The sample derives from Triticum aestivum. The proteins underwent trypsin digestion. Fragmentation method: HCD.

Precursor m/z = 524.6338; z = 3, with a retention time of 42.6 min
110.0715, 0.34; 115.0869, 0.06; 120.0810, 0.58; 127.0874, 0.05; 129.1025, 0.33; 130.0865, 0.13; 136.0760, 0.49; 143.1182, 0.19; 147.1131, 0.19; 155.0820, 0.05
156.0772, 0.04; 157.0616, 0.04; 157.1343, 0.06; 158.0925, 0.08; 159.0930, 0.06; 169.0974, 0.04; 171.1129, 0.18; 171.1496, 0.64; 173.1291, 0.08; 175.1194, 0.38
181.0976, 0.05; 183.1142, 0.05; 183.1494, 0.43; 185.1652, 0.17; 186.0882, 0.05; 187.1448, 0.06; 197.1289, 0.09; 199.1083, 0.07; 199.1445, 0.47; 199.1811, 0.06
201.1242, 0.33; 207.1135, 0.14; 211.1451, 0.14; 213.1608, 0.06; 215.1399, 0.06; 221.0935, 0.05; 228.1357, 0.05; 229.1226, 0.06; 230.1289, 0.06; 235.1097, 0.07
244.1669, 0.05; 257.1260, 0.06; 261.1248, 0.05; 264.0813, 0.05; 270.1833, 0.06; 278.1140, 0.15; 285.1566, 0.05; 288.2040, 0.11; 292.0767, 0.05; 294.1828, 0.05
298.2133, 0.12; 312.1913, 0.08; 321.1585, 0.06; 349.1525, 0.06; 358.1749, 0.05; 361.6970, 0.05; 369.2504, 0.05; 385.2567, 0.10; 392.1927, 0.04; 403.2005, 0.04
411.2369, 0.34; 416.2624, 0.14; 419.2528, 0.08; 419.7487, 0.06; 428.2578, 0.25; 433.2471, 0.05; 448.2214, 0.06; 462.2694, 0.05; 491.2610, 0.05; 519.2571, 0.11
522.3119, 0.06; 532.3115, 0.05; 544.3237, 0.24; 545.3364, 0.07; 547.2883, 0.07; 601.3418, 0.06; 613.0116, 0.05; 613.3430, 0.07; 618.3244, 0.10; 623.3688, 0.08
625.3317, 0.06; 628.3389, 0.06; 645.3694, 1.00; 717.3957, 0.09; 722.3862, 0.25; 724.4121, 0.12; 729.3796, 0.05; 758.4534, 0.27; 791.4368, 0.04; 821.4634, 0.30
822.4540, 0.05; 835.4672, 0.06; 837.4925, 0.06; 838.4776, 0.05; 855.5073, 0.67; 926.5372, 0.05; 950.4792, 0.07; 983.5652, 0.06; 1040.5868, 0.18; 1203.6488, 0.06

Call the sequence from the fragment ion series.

Neutral precursor mass: 1570.880 Da, from m/z 524.6338 at charge 3+.

y series read C-terminus first; origin at water plus a proton (19.018):
y1 175.1194: +156.1016 = R
y2 288.2040: +113.0846 = L/I
y3 416.2624: +128.0584 = Q
y4 544.3237: +128.0613 = Q
y5 645.3694: +101.0457 = T
y6 758.4534: +113.0840 = L/I
y7 855.5073: +97.0539 = P
y8 926.5372: +71.0299 = A
y9 983.5652: +57.0280 = G
y10 1040.5868: +57.0216 = G
y11 1203.6488: +163.0620 = Y
MH+ minus the last y ion: 368.24 = a stretch that the mass alone does not identify

b series (read from the N-terminus; start 1.007, a proton):
b2 199.1445: +198.1372 = maybe V + V
b3 298.2133: +99.0688 = V
b4 369.2504: +71.0371 = A
b5 532.3115: +163.0611 = Y
b? 717.3957: +185.0842 = possibly A + N, or G + Q

That gives [gap 198.1372]VAYGGAPLTQQLR; these steps do not settle the rest. Mass does not tell L from I, so L stands for either.

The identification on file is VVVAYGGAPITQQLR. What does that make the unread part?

Gap 198.1372 -> VV (198.137)
Peptide mass: 1570.883 Da (calculated).

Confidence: 0.99
Fragment annotation:
y1 +R 175.1194
y2 +L 288.2040
y3 +Q 416.2624
y4 +Q 544.3237
y5 +T 645.3694
y6 +I 758.4534
y7 +P 855.5073
y7++ 428.2578
y8 +A 926.5372
y9 +G 983.5652
y10 +G 1040.5868
y11 +Y 1203.6488
b2 +VV 199.1445
b3 +V 298.2133
b4 +A 369.2504
b5 +Y 532.3115
b8 +GGA 717.3957
y1-NH3 158.0925
y7-H2O 837.4925
y7-NH3 838.4776
y7-H2O++ 419.2528
a2 171.1496
int VA-CO 143.1182
int AP 169.0974
int VA 171.1129
int PI-CO 183.1494
int GGA 186.0882
int IT-CO 187.1448
int IT-H2O 197.1289
int AY-CO 207.1135
int PI 211.1451
int IT 215.1399
int YG 221.0935
int AY 235.1097
int QQ 257.1260
int VVA 270.1833
int YGG 278.1140
int PIT-H2O 294.1828
int PIT 312.1913
int AYGG 349.1525
int TQQ 358.1749
int VVAY 433.2471
Y immonium 136.0760